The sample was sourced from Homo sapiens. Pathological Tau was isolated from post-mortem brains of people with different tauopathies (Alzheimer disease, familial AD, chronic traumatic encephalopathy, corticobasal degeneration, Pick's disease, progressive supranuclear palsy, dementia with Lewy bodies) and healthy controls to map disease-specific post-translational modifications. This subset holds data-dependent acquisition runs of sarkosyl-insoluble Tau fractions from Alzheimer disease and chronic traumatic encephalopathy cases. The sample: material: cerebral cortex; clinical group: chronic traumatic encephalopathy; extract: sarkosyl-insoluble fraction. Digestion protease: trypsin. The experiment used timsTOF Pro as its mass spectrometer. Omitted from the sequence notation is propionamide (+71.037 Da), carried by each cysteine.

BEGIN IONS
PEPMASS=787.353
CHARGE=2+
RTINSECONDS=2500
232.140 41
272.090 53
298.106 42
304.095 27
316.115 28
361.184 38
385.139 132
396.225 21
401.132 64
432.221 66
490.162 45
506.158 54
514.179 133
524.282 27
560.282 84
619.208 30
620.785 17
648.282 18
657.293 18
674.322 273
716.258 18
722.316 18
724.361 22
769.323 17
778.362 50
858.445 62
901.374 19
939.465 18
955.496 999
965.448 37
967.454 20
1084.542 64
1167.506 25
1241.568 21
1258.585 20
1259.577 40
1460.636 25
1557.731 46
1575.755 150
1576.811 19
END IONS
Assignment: (ac)-ASDCEPALNQAEGR
Probability: 99%
Modifications: acetylation on the N-terminus
Monoisotopic mass: 1572.6838 Da
Share of listed intensity explained: 70%
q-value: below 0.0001
Organism: Homo sapiens
Observed mass: 1572.691 Da
Labelled peaks: y2 = 232.14, y3 = 361.18, y4 = 432.22, y5 = 560.28, y6 = 674.32, y8 = 858.45, y9 = 955.50, y10 = 1084.54, y11 = 1258.59, y13 = 1460.64, b3 = 316.12, b4 = 490.16, b5 = 619.21, b6 = 716.26, y6-NH3 = 657.29, y11-NH3 = 1241.57, y11-H2O++ = 620.79, y13-NH3++ = 722.32, b3-H2O = 298.11, internal CE = 304.10, internal PALN = 396.23, internal SDCE = 506.16, internal PALNQ = 524.28